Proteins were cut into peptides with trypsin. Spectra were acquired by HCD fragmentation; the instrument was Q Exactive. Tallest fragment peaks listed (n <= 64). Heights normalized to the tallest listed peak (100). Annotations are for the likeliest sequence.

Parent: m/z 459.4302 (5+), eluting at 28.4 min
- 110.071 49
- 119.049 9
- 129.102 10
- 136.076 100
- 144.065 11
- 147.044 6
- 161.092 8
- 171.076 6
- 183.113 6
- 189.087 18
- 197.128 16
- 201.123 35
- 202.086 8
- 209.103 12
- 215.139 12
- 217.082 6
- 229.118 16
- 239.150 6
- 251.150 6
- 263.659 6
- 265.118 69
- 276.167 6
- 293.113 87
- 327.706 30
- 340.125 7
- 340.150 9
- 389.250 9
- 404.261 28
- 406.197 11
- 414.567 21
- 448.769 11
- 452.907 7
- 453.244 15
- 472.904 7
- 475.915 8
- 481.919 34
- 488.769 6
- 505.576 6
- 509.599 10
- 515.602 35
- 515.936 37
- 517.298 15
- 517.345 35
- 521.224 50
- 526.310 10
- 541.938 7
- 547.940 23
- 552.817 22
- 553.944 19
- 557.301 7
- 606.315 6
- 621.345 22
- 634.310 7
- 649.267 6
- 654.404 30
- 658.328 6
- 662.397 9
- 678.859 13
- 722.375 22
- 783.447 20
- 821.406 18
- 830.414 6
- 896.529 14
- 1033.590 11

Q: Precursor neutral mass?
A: With 1.00728 as the proton mass, (m/z − 1.00728) × 5 = 2292.115 Da.

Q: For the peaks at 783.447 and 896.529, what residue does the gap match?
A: Peak-to-peak difference 113.082; matches leucine or isoleucine (L/I), residue mass 113.084.

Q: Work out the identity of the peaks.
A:
- 110.071: imm H
- 129.102: y1-H2O
- 136.076: imm Y
- 161.092: int TS-CO
- 171.076: int TS-H2O
- 189.087: int TS
- 197.128: int IT-H2O
- 201.123: int ID-CO
- 209.103: int HA
- 215.139: int IT
- 217.082: int DT
- 229.118: int ID
- 251.150: int HL
- 265.118: a2
- 293.113: b2
- 327.706: y5++
- 340.125: int SDH
- 404.261: y3
- 406.197: b3
- 414.567: y10+++
- 448.769: y7++
- 452.907: y11+++
- 481.919: y12+++
- 515.602: y13+++
- 515.936: y13+++ 13C
- 517.298: y8++
- 517.345: y4
- 521.224: b4
- 552.817: y9++
- 553.944: y14+++
- 606.315: a5
- 621.345: y10++
- 634.310: b5
- 654.404: y5
- 678.859: y11++
- 722.375: y12++
- 783.447: y6
- 821.406: y14-H2O++
- 830.414: y14++
- 896.529: y7
- 1033.590: y8

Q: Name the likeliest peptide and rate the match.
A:
* YEIDLDTSDHAHLEHITRK (99%)

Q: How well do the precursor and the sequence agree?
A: That is an error of +0.5 ppm, since the calculated m/z is 459.4300.

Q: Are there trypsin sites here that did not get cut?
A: Count: 1. Location: after R18.

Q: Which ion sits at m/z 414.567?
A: At m/z 414.567: y10+++, corresponding to the last 10 residues (HAHLEHITRK), charge 3+.

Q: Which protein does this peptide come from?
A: ATP-dependent 6-phosphofructokinase, muscle type (PFKM, P08237), residues 755 to 773.